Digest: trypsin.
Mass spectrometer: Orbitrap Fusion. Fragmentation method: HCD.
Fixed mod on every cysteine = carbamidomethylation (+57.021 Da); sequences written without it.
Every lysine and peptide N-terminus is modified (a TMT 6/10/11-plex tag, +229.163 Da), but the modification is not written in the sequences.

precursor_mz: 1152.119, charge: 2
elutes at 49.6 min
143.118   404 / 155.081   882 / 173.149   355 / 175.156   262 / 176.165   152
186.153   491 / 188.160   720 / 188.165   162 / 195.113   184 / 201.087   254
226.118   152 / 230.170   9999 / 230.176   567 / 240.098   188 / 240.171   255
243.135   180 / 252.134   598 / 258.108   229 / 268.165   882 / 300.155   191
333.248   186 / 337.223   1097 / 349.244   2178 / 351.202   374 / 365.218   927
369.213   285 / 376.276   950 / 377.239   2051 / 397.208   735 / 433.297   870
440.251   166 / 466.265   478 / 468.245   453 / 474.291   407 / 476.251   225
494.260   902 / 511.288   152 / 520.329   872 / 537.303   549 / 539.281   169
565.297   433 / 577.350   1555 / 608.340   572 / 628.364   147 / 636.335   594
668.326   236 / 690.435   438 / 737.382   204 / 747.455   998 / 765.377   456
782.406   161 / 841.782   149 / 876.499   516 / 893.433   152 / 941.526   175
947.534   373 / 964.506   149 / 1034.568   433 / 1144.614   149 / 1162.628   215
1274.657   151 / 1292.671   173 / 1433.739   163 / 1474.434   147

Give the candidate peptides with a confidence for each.
FPPGLEAAEQSAEGLGSGK, probability 99%

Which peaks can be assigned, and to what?
376.276,y1
433.297,y2
520.329,y3
577.350,y4
690.435,y5
747.455,y6
876.499,y7
947.534,y8
1034.568,y9
1162.628,y10
1433.739,y13
377.239,b1
474.291,b2
628.364,b4
941.526,b7
1144.614,y10-H2O
349.244,a1
240.098,int(AEG-H2O)
252.134,int(PPG)
258.108,int(AEG)
268.165,int(PGL)
300.155,int(GLE)
365.218,int(PPGL)
397.208,int(PGLE)
468.245,int(PGLEA)
494.260,int(PPGLE)
539.281,int(PGLEAA)
565.297,int(PPGLEA)
230.170,tag ion

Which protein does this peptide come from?
Microtubule-associated protein 1A (Map1a, P34926), residues 2244 to 2262 (not unique: other genes encoding it, 1).

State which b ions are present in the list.
b1, b2, b4 and b7.